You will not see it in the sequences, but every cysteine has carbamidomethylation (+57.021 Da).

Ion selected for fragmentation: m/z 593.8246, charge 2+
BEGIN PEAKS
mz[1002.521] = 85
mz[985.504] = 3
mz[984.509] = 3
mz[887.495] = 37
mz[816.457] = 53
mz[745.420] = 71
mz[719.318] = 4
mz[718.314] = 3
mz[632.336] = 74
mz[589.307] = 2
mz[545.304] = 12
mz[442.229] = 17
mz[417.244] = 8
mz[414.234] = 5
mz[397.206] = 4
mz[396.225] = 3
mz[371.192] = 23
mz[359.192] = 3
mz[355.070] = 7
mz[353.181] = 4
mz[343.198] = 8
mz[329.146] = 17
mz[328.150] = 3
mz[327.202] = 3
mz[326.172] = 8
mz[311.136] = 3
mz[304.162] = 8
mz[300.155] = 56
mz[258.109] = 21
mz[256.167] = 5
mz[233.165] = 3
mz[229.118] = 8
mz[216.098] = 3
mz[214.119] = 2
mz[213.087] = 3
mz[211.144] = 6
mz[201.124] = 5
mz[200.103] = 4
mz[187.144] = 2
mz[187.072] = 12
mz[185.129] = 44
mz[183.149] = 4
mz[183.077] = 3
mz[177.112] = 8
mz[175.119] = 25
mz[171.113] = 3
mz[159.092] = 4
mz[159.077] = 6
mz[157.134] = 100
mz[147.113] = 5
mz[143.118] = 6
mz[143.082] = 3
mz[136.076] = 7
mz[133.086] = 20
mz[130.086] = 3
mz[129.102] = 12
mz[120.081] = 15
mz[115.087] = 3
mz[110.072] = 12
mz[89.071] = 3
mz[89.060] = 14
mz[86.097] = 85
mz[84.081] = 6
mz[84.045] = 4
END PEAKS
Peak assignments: y1+ +R at 175.119 | y2+ +E at 304.162 | y3+ +I at 417.244 | y4+ +Q at 545.304 | y5+ +S at 632.336 | y6+ +L at 745.420 | y7+ +A at 816.457 | y8+ +A at 887.495 | y9+ +D at 1002.521 | b2+ +AL at 185.129 | b3+ +D at 300.155 | b4+ +A at 371.192 | b5+ +A at 442.229 | y9-H2O+ at 984.509 | y9-NH3+ at 985.504 | b4-H2O+ at 353.181 | a2+ at 157.134 | a4+ at 343.198 | a5+ at 414.234 | AA-CO internal at 115.087 | AA internal at 143.082 | DA-CO internal at 159.077 | DA internal at 187.072 | LS internal at 201.124 | SQ internal at 216.098 | LD internal at 229.118 | AAL internal at 256.167 | DAA internal at 258.109 | imm. E-H2O at 84.045 | imm. L/I at 86.097
Candidate: ALDAALSQIER [firm]
Mods: none; Elemental formula: C50H87N15O18; Theoretical neutral mass: 1185.6354 Da; Bonds covered: 9 of 10; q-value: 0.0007; Measured neutral mass: 1185.635 Da; Residues whose order the peaks leave open: A1-L2

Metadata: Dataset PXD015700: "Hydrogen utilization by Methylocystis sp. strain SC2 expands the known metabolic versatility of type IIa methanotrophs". Sample species: Methylocystis hydrogenophila. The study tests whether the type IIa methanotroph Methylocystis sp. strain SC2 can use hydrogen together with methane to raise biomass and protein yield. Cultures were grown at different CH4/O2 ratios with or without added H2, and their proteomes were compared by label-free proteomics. Sample conditions: strain: SC2; material: cells. The peptides result from digestion with trypsin. Recorded on Q Exactive.